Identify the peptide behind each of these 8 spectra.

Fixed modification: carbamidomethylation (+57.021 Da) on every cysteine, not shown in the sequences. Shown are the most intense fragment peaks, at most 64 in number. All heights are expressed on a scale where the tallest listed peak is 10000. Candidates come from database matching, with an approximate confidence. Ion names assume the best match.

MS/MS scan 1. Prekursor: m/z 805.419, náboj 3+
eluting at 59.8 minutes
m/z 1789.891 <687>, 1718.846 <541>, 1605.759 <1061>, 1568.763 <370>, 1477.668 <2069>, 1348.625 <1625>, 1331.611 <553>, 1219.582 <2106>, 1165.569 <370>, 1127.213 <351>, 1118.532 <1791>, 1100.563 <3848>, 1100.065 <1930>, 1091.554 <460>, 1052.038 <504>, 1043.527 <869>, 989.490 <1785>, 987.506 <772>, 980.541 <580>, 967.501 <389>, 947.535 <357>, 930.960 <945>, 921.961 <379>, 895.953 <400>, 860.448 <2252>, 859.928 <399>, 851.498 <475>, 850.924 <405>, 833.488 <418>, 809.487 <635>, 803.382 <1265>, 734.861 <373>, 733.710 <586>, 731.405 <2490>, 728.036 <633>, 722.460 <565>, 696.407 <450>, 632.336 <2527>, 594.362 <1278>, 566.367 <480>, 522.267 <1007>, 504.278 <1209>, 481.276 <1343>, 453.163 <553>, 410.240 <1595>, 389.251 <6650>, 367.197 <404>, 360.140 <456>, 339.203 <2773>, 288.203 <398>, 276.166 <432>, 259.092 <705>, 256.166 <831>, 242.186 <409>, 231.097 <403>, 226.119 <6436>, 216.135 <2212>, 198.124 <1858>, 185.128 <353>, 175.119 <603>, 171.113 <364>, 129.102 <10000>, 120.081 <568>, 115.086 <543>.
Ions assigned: 389.251 (y3) | 226.119 (PQ internal) | 1100.563 (y19^2 iso1) | 339.203 (PQI internal) | 632.336 (y5) | 731.405 (y6) | 860.448 (y7) | 216.135 (b2) | 1219.582 (y10) | 1477.668 (y12) | 1100.065 (y19^2) | 198.124 (b2-18) | 1118.532 (y9) | 989.490 (y8) | 1348.625 (y11) | 410.240 (PQIA internal) | 481.276 (PQIAA internal) | 594.362 (PQIAAL internal) | 803.382 (y13^2) | 504.278 (y4) | 1605.759 (y13) | 930.960 (y16^2) | 256.166 (IAA internal) | 987.506 (y17^2) | 259.092 (EE internal) | 1789.891 (y15) | 809.487 (b8) | 733.710 (y19^3) | 1718.846 (y14) | 1091.554 (y19-17^2) | 360.140 (EET internal) | 696.407 (b7) | 242.186 (LK internal) | 850.924 (y14-18^2) | 231.097 (ET internal) | 859.928 (y14^2) | 288.203 (y2) | 921.961 (y16-18^2) | 185.128 (IA internal)
Candidates, best first:
* SKPQIAALKEETEEEVQDTRL | 98%
Calculated monoisotopic mass: 2413.2336 Da | Matched intensity: 73% | Bonds covered: 17 of 20

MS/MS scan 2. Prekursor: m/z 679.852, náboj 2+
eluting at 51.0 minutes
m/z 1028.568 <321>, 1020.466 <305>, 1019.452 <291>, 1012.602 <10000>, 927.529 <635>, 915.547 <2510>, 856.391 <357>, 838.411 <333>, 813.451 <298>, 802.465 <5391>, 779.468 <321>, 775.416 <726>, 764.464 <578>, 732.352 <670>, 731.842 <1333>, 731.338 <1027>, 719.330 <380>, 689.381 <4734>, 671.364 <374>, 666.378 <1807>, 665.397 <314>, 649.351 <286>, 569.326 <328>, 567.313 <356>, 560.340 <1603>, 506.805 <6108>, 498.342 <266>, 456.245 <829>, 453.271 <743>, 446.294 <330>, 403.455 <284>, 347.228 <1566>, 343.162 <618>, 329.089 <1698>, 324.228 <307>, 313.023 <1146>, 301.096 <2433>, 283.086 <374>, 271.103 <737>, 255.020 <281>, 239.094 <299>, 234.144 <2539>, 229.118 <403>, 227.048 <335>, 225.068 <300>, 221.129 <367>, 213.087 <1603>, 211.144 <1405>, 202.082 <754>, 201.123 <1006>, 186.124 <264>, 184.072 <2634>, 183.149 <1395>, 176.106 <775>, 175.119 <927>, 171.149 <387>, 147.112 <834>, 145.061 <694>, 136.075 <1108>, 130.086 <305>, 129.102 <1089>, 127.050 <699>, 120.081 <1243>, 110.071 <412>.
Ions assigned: 1012.602 (y9) | 506.805 (y9^2) | 802.465 (y7) | 689.381 (y6) | 234.144 (y2) | 915.547 (y8) | 666.378 (PLLENV internal) | 329.089 (b3-18) | 560.340 (y5) | 347.228 (y3) | 211.144 (PL internal) | 183.149 (PL-28 internal) | 129.102 (y1-18) | 201.123 (IS internal) | 147.112 (y1) | 456.245 (LENV internal) | 453.271 (PLLE internal) | 343.162 (ENV internal) | 567.313 (PLLEN internal) | 446.294 (y4) | 324.228 (PLL internal) | 130.086 (y1-17)
Candidates, best first:
* (+42.01)-SGCPLLENVISK | 99%
Calculated monoisotopic mass: 1357.6912 Da | Matched intensity: 63% | Bonds covered: 9 of 11

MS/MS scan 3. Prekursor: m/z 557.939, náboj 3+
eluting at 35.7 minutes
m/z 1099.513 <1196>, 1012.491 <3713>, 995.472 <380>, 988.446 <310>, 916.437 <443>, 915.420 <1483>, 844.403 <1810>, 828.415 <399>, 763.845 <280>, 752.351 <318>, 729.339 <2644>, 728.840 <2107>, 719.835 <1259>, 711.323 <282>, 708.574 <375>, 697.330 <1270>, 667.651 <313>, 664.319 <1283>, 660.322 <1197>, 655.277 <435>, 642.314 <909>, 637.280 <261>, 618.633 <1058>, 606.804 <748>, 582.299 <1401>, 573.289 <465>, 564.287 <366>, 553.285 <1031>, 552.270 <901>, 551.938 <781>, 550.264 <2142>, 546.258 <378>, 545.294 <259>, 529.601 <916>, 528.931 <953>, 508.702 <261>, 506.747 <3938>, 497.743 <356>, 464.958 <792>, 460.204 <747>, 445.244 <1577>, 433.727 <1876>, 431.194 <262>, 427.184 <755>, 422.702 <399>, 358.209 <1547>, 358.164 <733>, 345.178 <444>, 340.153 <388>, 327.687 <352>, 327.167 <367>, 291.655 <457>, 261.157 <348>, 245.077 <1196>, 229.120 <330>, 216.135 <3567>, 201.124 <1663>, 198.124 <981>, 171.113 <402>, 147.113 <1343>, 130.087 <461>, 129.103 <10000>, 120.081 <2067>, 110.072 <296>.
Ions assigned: 129.103 (y1-18) | 506.747 (y9^2) | 1012.491 (y9) | 216.135 (b2) | 729.339 (y13^2 iso1) | 550.264 (y10^2) | 728.840 (y13^2) | 120.081 (F immonium) | 844.403 (y7) | 201.124 (LS internal) | 445.244 (y4) | 358.209 (y3) | 582.299 (y5) | 147.113 (y1) | 664.319 (y12^2) | 697.330 (y6) | 719.835 (y13-18^2) | 660.322 (b6) | 1099.513 (y10) | 245.077 (ED internal) | 198.124 (b2-18) | 528.931 (y14^3) | 642.314 (b6-18) | 552.270 (parent-17^3) | 551.938 (parent-18^3) | 606.804 (y11^2) | 460.204 (b4) | 358.164 (EDL internal) | 573.289 (b5) | 130.087 (y1-17) | 291.655 (y5^2) | 345.178 (b3) | 828.415 (b8) | 422.702 (y7^2) | 340.153 (EDL-18 internal) | 995.472 (y9-17) | 327.167 (b3-18) | 564.287 (y5-18) | 497.743 (y9-18^2) | 261.157 (y2) | 229.120 (DL internal) | 110.072 (H immonium) | 431.194 (PAFD internal) | 545.294 (a5)
Candidates, best first:
* SKEDLSPAFDHSPNK | 99%
Calculated monoisotopic mass: 1670.7900 Da | Matched intensity: 83% | Bonds covered: 13 of 14

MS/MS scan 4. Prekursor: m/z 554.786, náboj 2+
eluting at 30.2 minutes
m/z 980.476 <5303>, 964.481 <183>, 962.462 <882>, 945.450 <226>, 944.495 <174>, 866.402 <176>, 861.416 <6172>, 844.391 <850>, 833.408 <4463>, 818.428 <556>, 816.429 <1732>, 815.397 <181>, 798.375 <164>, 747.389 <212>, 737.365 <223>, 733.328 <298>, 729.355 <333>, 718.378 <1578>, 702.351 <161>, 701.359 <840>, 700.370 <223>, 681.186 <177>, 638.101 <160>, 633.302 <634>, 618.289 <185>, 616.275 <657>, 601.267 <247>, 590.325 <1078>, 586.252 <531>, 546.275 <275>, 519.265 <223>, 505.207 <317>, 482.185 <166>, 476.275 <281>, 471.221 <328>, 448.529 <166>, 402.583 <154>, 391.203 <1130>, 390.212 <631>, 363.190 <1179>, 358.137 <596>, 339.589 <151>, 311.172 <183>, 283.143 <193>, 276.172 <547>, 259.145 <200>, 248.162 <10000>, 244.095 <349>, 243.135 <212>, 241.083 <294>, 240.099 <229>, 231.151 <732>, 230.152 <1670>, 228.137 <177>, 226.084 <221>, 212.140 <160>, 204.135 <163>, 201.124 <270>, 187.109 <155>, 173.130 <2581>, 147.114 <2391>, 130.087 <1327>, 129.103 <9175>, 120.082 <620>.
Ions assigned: 248.162 (y2) | 129.103 (y1-18) | 861.416 (b7) | 980.476 (y8) | 833.408 (y7) | 147.114 (y1) | 230.152 (y2-18) | 718.378 (y6) | 130.087 (y1-17) | 363.190 (y3) | 391.203 (b3) | 590.325 (y5) | 962.462 (b8) | 844.391 (b7-17) | 701.359 (y6-17) | 616.275 (b5-17) | 633.302 (b5) | 120.082 (F immonium) | 358.137 (DQN internal) | 276.172 (b2) | 244.095 (DQ internal) | 729.355 (b6-17) | 471.221 (DQNL internal) | 505.207 (FDQN internal) | 476.275 (y4) | 546.275 (parent-17^2) | 700.370 (y6-18) | 519.265 (b4) | 259.145 (b2-17) | 815.397 (y7-18) | 228.137 (NL internal)
Candidates, best first:
* KFDQNLDTK | 99%
Calculated monoisotopic mass: 1107.5560 Da | Matched intensity: 82% | Bonds covered: 8 of 8

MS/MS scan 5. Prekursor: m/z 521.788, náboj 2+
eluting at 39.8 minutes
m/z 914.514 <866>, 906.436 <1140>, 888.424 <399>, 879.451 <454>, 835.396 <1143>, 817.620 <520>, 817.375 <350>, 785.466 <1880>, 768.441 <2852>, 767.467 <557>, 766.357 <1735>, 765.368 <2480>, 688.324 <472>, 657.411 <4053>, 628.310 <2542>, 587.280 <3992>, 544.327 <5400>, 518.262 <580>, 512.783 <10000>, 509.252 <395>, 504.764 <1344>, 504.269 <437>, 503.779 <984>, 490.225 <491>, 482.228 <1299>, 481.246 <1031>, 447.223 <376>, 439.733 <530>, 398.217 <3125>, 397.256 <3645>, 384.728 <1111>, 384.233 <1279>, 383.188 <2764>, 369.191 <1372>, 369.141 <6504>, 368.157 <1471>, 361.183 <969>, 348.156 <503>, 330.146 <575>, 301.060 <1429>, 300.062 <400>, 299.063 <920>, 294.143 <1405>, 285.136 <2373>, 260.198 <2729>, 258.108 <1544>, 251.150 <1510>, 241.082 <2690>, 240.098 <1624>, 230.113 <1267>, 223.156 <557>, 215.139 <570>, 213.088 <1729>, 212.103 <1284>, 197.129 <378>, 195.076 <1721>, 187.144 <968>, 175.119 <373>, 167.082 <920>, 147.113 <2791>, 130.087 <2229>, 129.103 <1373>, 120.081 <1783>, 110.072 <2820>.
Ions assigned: 512.783 (parent-18^2) | 369.141 (b3-17) | 544.327 (y4) | 657.411 (y5) | 397.256 (y3) | 398.217 (LFH internal) | 768.441 (y6-17) | 110.072 (H immonium) | 147.113 (y1) | 383.188 (b6-18^2) | 260.198 (y2) | 241.082 (b2-17) | 628.310 (b5-18) | 765.368 (b6-18) | 285.136 (FH internal) | 130.087 (y1-17) | 785.466 (y6) | 120.081 (F immonium) | 766.357 (b6-17) | 240.098 (b2-18) | 258.108 (b2) | 251.150 (HI internal) | 368.157 (b3-18) | 129.103 (y1-18) | 482.228 (b4-17) | 230.113 (a2) | 384.728 (y6-17^2) | 481.246 (b4-18) | 914.514 (y7) | 518.262 (EQLF internal) | 223.156 (HI-28 internal) | 439.733 (b7-18^2)
Candidates, best first:
* QEQLFHIK | 99%
Calculated monoisotopic mass: 1041.5607 Da | Matched intensity: 73% | Bonds covered: 7 of 7

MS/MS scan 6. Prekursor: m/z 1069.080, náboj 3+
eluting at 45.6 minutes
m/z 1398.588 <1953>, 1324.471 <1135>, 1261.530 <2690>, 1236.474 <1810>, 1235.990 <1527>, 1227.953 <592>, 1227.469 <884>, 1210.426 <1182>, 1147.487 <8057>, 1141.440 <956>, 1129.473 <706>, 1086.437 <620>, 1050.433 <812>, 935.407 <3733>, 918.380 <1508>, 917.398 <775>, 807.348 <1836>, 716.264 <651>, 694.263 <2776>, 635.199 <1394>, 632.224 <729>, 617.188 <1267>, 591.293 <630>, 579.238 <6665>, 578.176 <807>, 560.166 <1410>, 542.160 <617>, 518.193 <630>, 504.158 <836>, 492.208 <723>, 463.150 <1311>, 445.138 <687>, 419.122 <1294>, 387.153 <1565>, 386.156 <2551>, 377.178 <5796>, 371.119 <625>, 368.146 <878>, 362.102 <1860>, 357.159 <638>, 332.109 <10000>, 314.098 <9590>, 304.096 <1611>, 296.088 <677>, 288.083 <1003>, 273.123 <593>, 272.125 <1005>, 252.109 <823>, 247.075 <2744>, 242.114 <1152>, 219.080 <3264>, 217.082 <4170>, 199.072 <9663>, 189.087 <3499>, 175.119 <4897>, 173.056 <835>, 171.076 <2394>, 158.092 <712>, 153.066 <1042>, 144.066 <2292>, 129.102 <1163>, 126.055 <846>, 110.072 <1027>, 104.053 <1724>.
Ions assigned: 199.072 (b2-18) | 1147.487 (y10) | 579.238 (y5) | 377.178 (y3) | 175.119 (y1) | 217.082 (b2) | 935.407 (y8) | 189.087 (a2) | 219.080 (DM-28 internal) | 694.263 (y6) | 247.075 (DM internal) | 1261.530 (y11) | 1398.588 (y12) | 362.102 (DMD internal) | 807.348 (y7) | 104.053 (M immonium) | 304.096 (MDG internal) | 918.380 (y8-17) | 463.150 (b4) | 419.122 (DMDG internal) | 110.072 (H immonium) | 272.125 (DGV internal) | 173.056 (DG internal) | 252.109 (HN internal) | 1050.433 (y9) | 917.398 (y8-18) | 492.208 (y4) | 158.092 (y1-17) | 1129.473 (y10-18) | 445.138 (b4-18) | 591.293 (PLEHN internal) | 273.123 (y2-17)
Candidates, best first:
* TDMDGVGDQCDNCPLEHNPDQLDSDSDR | 85%
Calculated monoisotopic mass: 3204.2302 Da | Matched intensity: 60% | Bonds covered: 13 of 27

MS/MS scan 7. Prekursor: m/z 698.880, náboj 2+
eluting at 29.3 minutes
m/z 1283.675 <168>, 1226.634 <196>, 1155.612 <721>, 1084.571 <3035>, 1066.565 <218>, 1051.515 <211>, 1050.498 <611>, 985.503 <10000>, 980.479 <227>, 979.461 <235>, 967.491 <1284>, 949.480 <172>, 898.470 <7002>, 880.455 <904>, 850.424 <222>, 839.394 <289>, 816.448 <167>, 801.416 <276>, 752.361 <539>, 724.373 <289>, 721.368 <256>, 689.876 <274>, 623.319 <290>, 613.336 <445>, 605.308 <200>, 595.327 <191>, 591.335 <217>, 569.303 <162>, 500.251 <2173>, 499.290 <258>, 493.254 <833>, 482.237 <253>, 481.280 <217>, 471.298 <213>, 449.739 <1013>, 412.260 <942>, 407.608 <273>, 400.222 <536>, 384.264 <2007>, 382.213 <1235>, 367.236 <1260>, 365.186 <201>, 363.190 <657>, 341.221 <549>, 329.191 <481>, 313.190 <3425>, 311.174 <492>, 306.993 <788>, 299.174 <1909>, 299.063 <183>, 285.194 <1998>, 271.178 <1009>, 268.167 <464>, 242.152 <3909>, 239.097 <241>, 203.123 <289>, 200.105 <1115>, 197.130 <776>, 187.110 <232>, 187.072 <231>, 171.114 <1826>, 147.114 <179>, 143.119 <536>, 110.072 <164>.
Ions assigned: 985.503 (y9) | 898.470 (y8) | 242.152 (b3) | 313.190 (b4) | 1084.571 (y10) | 500.251 (y4) | 384.264 (a5) | 285.194 (a4) | 299.174 (GAAV internal) | 171.114 (b2) | 967.491 (y9-18) | 200.105 (GAA internal) | 449.739 (y8^2) | 412.260 (b5) | 880.455 (y8-18) | 493.254 (y9^2) | 1155.612 (y11) | 363.190 (y3) | 143.119 (a2) | 613.336 (y5) | 801.416 (y7) | 689.876 (parent-18^2) | 499.290 (b6) | 482.237 (y4-18) | 187.110 (VS internal) | 1066.565 (y10-18) | 481.280 (b6-18) | 471.298 (a6) | 595.327 (y5-18) | 147.114 (y1) | 1283.675 (y13) | 110.072 (H immonium) | 569.303 (y11-18^2)
Candidates, best first:
* LGAAVSPTSIHTDK | 99%
Calculated monoisotopic mass: 1395.7358 Da | Matched intensity: 79% | Bonds covered: 11 of 13

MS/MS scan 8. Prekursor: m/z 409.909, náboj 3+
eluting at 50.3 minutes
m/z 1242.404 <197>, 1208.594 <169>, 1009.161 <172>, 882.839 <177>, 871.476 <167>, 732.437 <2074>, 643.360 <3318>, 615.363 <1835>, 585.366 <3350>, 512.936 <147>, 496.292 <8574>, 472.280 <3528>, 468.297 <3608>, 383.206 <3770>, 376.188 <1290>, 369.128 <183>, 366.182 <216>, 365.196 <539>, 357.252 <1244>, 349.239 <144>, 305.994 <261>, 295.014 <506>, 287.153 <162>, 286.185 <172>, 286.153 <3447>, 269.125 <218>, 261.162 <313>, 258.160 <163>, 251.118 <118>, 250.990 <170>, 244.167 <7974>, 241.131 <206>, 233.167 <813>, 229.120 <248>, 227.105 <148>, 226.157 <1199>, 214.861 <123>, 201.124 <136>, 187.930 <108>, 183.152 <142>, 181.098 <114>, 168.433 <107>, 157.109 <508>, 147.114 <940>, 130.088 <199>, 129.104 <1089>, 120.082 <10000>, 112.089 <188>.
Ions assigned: 120.082 (F immonium) | 496.292 (b4) | 244.167 (y2) | 383.206 (b3) | 468.297 (a4) | 472.280 (y4) | 286.153 (b2) | 585.366 (y5) | 643.360 (b5) | 732.437 (y6) | 615.363 (a5) | 376.188 (FLD internal) | 357.252 (y3) | 226.157 (y2-18) | 129.104 (y1-18) | 147.114 (y1) | 233.167 (LF-28 internal) | 365.196 (b3-18) | 261.162 (LF internal) | 229.120 (LD internal) | 269.125 (b2-17) | 366.182 (b3-17) | 130.088 (y1-17) | 112.089 (R-17 immonium) | 871.476 (b7) | 258.160 (a2) | 227.105 (EP internal) | 201.124 (LD-28 internal)
Candidates, best first:
* REPLFLDLPK | 99%
Calculated monoisotopic mass: 1226.7023 Da | Matched intensity: 94% | Bonds covered: 8 of 9

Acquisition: organism=Homo sapiens. Spectra were acquired by HCD fragmentation.